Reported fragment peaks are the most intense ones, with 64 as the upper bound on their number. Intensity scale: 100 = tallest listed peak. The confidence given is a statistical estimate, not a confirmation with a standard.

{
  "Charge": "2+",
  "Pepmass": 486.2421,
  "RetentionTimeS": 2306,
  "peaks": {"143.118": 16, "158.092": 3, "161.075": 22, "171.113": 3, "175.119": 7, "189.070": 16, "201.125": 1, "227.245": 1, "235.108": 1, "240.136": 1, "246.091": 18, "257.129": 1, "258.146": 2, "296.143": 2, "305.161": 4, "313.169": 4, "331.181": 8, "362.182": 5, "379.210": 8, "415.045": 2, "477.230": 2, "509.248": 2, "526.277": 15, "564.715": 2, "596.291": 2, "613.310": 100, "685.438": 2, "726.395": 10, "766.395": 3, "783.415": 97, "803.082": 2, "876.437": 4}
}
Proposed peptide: GMGISFGFR - 0.99
Modifications: none
Theoretical neutral mass: 970.4695 Da
Precursor mass error: +0.2 ppm
Bond coverage: 6 of 8
Protein: Probable alpha,alpha-trehalose-phosphate synthase [UDP-forming] 7 (TPS7, Q9LMI0)
Termini: one end was not made by the enzyme
Residues the ladder does not order: G1-M2, G7-F8
Matched peaks:
GI-CO internal 143.118
y1-NH3 158.092
a2 161.075
GI internal 171.113
y1 175.119
b2 189.070
IS internal 201.125
SF internal 235.108
GIS-H2O internal 240.136
b3 246.091
GIS internal 258.146
y2-NH3 305.161
y3-NH3 362.182
y3 379.210
y4-NH3 509.248
y4 526.277
y5 613.310
y6 726.395
y7-NH3 766.395
y7 783.415

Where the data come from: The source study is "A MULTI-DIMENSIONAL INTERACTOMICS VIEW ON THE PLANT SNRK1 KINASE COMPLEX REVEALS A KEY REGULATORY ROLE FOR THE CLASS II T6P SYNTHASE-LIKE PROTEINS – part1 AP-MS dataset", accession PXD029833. Sample source (organism): Arabidopsis thaliana. The protease used was trypsin.